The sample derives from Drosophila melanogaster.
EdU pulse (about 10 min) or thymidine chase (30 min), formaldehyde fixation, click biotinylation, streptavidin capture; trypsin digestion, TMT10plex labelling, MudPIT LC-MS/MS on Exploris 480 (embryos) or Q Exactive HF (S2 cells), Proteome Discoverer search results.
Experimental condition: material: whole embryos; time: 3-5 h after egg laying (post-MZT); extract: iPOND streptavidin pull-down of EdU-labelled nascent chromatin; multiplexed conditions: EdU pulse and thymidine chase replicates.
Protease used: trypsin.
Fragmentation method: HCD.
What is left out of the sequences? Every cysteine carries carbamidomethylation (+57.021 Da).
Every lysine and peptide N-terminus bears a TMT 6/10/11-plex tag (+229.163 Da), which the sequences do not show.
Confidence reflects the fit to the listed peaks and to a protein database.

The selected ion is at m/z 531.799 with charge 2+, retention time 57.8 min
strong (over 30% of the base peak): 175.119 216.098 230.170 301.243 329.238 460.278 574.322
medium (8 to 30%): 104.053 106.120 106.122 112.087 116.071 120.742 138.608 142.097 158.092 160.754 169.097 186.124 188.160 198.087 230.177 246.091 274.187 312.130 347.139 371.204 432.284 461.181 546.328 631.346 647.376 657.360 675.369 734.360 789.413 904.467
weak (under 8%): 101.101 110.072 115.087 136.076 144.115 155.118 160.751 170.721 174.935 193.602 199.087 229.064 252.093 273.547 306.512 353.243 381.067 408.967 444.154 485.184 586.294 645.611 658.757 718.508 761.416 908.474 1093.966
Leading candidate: VMNTNVR (secure, 99%)
PTMs: only the fixed ones; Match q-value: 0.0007; Protein match: RE01652p (Dmel\CG12171, Q9VNF3); Taxon: Drosophila melanogaster; Neutral mass: 1061.583 Da; Stretches of unproven order: none
Explained peaks: immonium M (104.05), immonium R-NH3 (112.09), y1-NH3 (158.09), y1 (175.12), internal NT-H2O (198.09), internal NT (216.10), tag ion (230.17), internal MN (246.09), y2 (274.19), a1 (301.24), b1 (329.24), internal MNT (347.14), y3-NH3 (371.20), a2 (432.28), b2 (460.28), internal MNTN (461.18), a3 (546.33), b3 (574.32), y5-NH3 (586.29), a4 (647.38), b4-H2O (657.36), b4 (675.37), y6 (734.36), a5 (761.42), b5 (789.41)